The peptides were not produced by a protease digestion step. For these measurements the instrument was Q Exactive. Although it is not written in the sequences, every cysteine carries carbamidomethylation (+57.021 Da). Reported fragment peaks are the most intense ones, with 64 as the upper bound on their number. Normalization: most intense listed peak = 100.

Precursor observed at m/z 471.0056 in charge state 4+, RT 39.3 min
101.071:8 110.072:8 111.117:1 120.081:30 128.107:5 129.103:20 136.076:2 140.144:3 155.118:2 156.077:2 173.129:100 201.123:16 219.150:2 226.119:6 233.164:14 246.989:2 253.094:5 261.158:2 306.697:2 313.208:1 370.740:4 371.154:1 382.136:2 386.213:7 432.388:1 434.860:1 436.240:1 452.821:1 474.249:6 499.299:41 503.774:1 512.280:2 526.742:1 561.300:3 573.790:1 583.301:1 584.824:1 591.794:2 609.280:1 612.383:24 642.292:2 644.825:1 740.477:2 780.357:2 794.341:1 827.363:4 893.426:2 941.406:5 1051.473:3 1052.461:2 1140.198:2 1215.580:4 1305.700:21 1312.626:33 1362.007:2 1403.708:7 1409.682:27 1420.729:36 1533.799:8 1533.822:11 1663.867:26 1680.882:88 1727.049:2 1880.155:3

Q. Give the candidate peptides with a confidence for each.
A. {"TVFLDHENANKILNRP": "near certain"}

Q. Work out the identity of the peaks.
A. 110.072 = immonium H, 120.081 = immonium F, 173.129 = a2, 201.123 = b2, 233.164 = int. FL-CO, 253.094 = int. DH, 261.158 = int. FL, 306.697 = y5^2, 370.740 = y6^2, 382.136 = int. DHE, 386.213 = y3, 474.249 = y12^3, 499.299 = y4, 584.824 = y10^2, 612.383 = y5, 740.477 = y6, 1305.700 = y11, 1403.708 = y12-NH3, 1420.729 = y12, 1533.822 = y13, 1663.867 = y14-NH3, 1680.882 = y14

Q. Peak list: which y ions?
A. y3, y4, y5, y6, y10, y11, y12, y13 and y14.

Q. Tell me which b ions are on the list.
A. b2.